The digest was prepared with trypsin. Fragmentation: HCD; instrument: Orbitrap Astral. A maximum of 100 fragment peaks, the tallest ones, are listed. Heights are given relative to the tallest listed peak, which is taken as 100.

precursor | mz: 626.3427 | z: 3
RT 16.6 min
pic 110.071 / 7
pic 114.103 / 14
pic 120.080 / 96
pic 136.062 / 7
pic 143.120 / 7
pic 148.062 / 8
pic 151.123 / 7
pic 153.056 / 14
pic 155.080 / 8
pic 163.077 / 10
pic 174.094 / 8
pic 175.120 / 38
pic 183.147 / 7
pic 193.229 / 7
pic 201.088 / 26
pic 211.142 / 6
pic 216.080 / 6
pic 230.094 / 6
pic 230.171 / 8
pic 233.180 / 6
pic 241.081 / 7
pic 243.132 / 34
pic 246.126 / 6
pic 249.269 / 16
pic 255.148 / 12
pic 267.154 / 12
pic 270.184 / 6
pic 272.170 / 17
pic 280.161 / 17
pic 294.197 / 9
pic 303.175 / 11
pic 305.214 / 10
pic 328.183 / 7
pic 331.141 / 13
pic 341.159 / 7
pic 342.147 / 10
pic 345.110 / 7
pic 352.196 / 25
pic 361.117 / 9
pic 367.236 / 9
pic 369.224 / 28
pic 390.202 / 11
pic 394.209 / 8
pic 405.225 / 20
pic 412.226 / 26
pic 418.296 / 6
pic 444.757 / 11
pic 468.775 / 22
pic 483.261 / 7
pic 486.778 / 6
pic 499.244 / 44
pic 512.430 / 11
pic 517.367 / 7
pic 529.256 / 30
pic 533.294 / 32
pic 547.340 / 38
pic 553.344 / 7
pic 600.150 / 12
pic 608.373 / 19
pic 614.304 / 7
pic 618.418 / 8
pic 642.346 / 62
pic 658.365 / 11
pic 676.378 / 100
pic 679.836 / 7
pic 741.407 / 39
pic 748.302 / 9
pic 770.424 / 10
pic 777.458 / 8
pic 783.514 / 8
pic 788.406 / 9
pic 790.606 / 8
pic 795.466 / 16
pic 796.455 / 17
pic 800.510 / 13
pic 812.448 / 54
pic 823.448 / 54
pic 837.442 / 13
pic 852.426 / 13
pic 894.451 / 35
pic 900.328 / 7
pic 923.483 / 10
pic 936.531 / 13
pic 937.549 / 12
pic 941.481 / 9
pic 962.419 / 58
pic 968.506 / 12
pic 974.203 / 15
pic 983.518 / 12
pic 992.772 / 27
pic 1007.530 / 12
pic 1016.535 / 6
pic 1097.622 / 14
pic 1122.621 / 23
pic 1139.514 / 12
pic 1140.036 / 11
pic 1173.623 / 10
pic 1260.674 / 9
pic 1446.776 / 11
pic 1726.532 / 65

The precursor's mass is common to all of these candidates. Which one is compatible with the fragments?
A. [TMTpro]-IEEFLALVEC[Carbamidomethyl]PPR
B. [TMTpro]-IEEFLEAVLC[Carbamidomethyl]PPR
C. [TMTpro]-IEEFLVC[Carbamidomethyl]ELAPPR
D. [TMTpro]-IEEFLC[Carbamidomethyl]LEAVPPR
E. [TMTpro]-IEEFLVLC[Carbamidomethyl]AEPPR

Option B. Matches among the b and y ions: 10 for A, 13 for B, 10 for C, 9 for D and 9 for E.

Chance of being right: 0.99
Marked peaks: 120.08 F immonium | 175.12 y1 | 255.15 y2-NH3 | 272.17 y2 | 305.21 tag ion | 352.20 y3-NH3 | 369.22 y3 | 390.20 int(EFL) | 418.30 b1 | 529.26 y4 | 547.34 b2 | 642.35 y5 | 658.37 b3-H2O | 676.38 b3 | 741.41 y6 | 812.45 y7 | 823.45 b4 | 923.48 y8-H2O | 936.53 b5 | 941.48 y8